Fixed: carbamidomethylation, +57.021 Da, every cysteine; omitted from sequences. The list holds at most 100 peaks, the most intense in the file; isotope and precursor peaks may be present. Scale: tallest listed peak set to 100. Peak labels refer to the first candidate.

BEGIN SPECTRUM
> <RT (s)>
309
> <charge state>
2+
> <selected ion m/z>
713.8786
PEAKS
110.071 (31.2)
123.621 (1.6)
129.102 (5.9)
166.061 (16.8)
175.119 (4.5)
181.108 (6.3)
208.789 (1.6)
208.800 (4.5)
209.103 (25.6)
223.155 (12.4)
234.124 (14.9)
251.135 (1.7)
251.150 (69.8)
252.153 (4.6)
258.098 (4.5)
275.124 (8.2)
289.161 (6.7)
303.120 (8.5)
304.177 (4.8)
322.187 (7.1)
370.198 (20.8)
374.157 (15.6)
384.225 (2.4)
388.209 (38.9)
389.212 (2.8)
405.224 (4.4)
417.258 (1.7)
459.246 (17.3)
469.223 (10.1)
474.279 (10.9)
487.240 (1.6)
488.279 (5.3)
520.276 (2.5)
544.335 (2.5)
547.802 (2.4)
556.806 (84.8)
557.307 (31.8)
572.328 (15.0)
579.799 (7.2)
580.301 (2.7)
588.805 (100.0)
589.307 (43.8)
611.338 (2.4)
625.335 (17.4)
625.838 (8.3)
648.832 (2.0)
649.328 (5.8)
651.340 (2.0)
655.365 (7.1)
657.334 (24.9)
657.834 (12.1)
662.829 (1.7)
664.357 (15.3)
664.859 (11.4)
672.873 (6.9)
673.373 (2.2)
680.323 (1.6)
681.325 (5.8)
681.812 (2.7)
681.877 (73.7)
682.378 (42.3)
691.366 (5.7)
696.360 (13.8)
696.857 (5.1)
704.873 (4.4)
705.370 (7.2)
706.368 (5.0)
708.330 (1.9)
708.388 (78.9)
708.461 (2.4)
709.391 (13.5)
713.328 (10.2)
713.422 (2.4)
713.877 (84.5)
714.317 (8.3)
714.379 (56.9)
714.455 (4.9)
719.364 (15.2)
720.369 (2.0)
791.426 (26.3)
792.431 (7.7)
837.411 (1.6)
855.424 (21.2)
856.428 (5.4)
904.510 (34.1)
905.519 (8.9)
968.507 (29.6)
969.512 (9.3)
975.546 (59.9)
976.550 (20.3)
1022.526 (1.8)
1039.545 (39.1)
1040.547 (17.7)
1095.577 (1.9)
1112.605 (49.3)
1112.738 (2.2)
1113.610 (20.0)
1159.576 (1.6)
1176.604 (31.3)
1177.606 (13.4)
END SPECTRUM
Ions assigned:
- y1, 175.12
- y3, 289.16
- y4, 417.26
- y5, 474.28
- y6, 611.34
- y7, 708.39
- y8, 855.42
- y9, 968.51
- y10, 1039.55
- y10^2+, 520.28
- y11, 1176.60
- y11^2+, 588.81
- y12^2+, 657.33
- b2, 251.15
- b3, 388.21
- b4, 459.25
- b5, 572.33
- b6, 719.36
- y7-17, 691.37
- y8-64, 791.43
- y9-64, 904.51
- y10-64, 975.55
- y10-17, 1022.53
- y10-64^2+, 488.28
- y11-64, 1112.61
- y11-17, 1159.58
- y11-64^2+, 556.81
- y12-64^2+, 625.34
- b3-18, 370.20
- b6-64, 655.37
- a2, 223.16
- a5, 544.34
- parent-64^2+, 681.88
- parent-18^2+, 704.87
- parent-17^2+, 705.37
- parent^2+, 713.88
- HA-28 internal, 181.11
- HA internal, 209.10
- HH internal, 275.12
- HAL internal, 322.19
- HALM[Oxidation] internal, 469.22
- imm(H), 110.07
- b2 13C, 252.15
- b3 13C, 389.21
- y11-64^2+ 13C, 557.31
- y11^2+ 13C, 589.31
- y12-64^2+ 13C, 625.84
- y12^2+ 13C, 657.83
- parent-64^2+ 13C, 682.38
- y7 13C, 709.39
- parent^2+ 13C, 714.38
- b6 13C, 720.37
- y8-64 13C, 792.43
- y8 13C, 856.43
- y9-64 13C, 905.52
- y9 13C, 969.51
- y10-64 13C, 976.55
- y10 13C, 1040.55
- y11-64 13C, 1113.61
- y11 13C, 1177.61
Rank 1: LHHALM[Oxidation]PHGKGGR
Confidence in the match: very strong, 99%
PTMs: oxidation on M6; Precursor error: +1.0 ppm; Matched intensity: 87%; From protein: NADH dehydrogenase [ubiquinone] 1 alpha subcomplex subunit 9, mitochondrial (NDUFA9, Q16795); Observed mass: 1425.743 Da

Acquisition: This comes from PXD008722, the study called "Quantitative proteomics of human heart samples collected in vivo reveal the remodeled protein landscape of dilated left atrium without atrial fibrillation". Sample: Homo sapiens. Conditions of this sample: material: right atrium biopsy; clinical group: mitral valve regurgitation; fraction: 8. The digestion used trypsin. The instrument in this experiment was Q Exactive; ions were fragmented by HCD.